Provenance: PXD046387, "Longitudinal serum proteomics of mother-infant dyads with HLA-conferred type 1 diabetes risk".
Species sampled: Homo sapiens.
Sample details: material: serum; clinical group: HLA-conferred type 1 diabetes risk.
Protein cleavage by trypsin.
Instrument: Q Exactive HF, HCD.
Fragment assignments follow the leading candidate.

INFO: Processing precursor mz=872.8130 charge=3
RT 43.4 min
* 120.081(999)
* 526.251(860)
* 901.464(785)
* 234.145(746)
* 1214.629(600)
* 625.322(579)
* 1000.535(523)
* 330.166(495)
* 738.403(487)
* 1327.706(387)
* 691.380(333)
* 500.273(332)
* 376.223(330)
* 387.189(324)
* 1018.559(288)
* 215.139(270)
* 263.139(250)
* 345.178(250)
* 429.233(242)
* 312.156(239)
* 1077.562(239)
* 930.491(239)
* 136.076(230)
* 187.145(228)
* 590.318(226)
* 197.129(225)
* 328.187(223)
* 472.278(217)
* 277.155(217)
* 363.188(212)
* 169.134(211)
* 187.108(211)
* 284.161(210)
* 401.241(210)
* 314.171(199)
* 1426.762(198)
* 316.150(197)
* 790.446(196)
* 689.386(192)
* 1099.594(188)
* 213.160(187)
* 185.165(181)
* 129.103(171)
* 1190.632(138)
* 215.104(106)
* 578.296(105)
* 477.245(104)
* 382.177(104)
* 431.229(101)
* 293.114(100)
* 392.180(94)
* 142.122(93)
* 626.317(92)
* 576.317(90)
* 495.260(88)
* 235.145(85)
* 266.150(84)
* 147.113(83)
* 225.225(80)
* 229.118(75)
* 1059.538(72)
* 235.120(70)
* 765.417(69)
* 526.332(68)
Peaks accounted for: [(120.081, "imm. F"), (129.103, "y1-H2O"), (136.076, "imm. Y"), (147.113, "y1"), (185.165, "int(LV-CO)"), (187.108, "int(VS)"), (187.145, "a2"), (197.129, "b2-H2O"), (213.160, "int(LV)"), (215.104, "int(DV)"), (215.139, "b2"), (229.118, "int(LD)"), (234.145, "y2"), (235.145, "int(VY-CO)"), (263.139, "int(VY)"), (266.150, "int(PVS-H2O)"), (277.155, "int(YL)"), (284.161, "int(PVS)"), (293.114, "int(YE)"), (312.156, "b3-H2O"), (314.171, "int(DVV)"), (316.150, "int(TDV)"), (328.187, "int(VLD)"), (330.166, "b3"), (345.178, "y3-H2O"), (363.188, "y3"), (376.223, "int(VYL)"), (382.177, "int(SFF)"), (387.189, "int(TDVA)"), (392.180, "int(VYE)"), (401.241, "a4"), (429.233, "b4"), (431.229, "int(PVSF)"), (472.278, "a5"), (495.260, "int(SFFL)"), (500.273, "b5"), (526.251, "y4"), (578.296, "int(PVSFF)"), (625.322, "y5"), (691.380, "int(PVSFFL)"), (738.403, "y6"), (765.417, "b8-H2O"), (901.464, "y7"), (930.491, "b9"), (1000.535, "y8"), (1059.538, "b10-H2O"), (1077.562, "b10"), (1099.594, "y9"), (1190.632, "b11"), (1214.629, "y10"), (1327.706, "y11")]
Candidate sequences:
* LTDVAPVSFFLVLDVVYLVYESK, probability 99%
Precursor error: +1.3 ppm
Explained intensity: 88%
Backbone bonds with an ion: 18 of 22